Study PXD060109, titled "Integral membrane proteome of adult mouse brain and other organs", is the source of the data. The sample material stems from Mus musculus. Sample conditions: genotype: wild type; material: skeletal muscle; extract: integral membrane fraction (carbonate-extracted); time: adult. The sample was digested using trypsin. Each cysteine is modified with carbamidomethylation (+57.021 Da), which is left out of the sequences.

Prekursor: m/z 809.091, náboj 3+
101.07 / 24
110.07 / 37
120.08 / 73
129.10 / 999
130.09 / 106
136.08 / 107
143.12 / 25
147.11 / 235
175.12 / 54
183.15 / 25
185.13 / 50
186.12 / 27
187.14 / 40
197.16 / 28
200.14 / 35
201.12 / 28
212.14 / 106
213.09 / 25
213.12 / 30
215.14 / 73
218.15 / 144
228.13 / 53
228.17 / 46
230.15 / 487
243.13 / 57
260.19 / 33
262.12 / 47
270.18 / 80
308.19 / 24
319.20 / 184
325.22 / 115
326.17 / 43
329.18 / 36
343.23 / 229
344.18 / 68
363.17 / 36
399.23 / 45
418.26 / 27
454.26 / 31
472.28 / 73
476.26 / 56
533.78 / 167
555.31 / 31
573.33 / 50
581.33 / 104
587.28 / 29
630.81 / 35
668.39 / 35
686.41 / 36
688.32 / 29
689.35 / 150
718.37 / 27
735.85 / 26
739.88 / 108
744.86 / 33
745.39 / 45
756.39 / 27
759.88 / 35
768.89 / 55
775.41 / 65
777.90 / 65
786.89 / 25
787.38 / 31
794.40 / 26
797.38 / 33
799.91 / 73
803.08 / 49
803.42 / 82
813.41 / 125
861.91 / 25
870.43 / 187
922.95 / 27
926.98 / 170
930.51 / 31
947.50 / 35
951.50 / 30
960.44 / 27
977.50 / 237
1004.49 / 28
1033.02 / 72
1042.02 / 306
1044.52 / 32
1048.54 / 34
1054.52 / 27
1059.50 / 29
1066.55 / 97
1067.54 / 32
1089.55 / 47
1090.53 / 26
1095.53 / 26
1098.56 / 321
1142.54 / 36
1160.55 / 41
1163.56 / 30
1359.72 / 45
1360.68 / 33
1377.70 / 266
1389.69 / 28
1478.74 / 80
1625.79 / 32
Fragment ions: 120.08 -> imm F, 129.10 -> y1-H2O, 130.09 -> y1-NH3, 136.08 -> imm Y, 147.11 -> y1, 187.14 -> TL-CO internal, 200.14 -> y2-H2O, 201.12 -> y2-NH3, 212.14 -> b2-H2O, 213.12 -> b2-NH3, 215.14 -> TL internal, 218.15 -> y2, 228.13 -> LN internal, 230.15 -> b2, 243.13 -> IE internal, 262.12 -> NF internal, 319.20 -> y3, 325.22 -> b3-H2O, 326.17 -> IET-H2O internal, 329.18 -> TLN internal, 343.23 -> b3, 344.18 -> IET internal, 363.17 -> NFT internal, 418.26 -> y4, 454.26 -> b4-H2O, 472.28 -> b4, 476.26 -> y8(2+), 533.78 -> y9(2+), 555.31 -> b5-H2O, 573.33 -> b5, 581.33 -> y5, 668.39 -> b6-H2O, 686.41 -> b6, 689.35 -> y12(2+), 739.88 -> y13(2+), 775.41 -> y20(3+), 803.08 -> p-H2O(3+), 803.42 -> p-NH3(3+), 813.41 -> y14(2+), 861.91 -> y15-NH3(2+), 870.43 -> y15(2+), 926.98 -> y16(2+), 977.50 -> y17(2+), 1004.49 -> b17(2+), 1033.02 -> y18-H2O(2+), 1042.02 -> y18(2+), 1048.54 -> y9-H2O, 1066.55 -> y9, 1089.55 -> y19-H2O(2+), 1098.56 -> y19(2+), 1163.56 -> y10-H2O, 1359.72 -> b12, 1360.68 -> y12-NH3, 1377.70 -> y12, 1478.74 -> y13
Best candidate: TKIETLNFTPVDDRVDYVTAK (near certain)
Matched intensity: 80% | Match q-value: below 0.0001 | Protein match: Nebulin (Neb, A0A571BF58) | Position in protein: 4873-4893 | Organism: Mus musculus | Stretches of unproven order: P10-D12, R14-D16